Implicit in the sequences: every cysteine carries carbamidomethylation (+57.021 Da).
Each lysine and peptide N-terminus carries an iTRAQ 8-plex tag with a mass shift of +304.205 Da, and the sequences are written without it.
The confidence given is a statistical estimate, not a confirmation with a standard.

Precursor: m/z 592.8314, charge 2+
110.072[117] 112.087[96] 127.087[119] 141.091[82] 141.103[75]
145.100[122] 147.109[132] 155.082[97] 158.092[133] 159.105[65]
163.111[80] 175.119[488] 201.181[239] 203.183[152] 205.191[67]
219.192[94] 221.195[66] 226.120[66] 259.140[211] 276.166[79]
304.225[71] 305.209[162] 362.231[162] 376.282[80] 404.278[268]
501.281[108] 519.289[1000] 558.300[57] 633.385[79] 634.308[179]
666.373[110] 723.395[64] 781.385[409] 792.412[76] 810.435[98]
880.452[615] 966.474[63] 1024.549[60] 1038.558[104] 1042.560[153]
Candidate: VFDGSVTR
Assignment confidence: confident
Could also be: none found
Modified residues: only the fixed ones
Chemical formula: C45[13C]7H85N14[15N]O16
Calculated mass: 1183.6504 Da
Error: -1.8 ppm
Intensity explained: 52%
From protein: Angiotensin-converting enzyme (ACE, A0A452EAT2)
Measured neutral mass: 1183.648 Da
Order not shown by the fragments: none
Annotation:
- 112.087: imm R-17
- 158.092: y1-17
- 175.119: y1
- 259.140: y2-17
- 276.166: y2
- 376.282: a1
- 404.278: b1
- 501.281: y5-18
- 519.289: y5
- 634.308: y6
- 666.373: b3
- 723.395: b4
- 781.385: y7
- 792.412: b5-18
- 810.435: b5

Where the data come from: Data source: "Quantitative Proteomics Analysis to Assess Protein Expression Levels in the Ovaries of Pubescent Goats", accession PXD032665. Taxon: Capra hircus. Sample conditions: strain: Anhui white goat; material: ovary; itraq mix: prepubertal and pubertal ovaries. Digestion of the proteins employed trypsin. The instrument in this experiment was Q Exactive HF.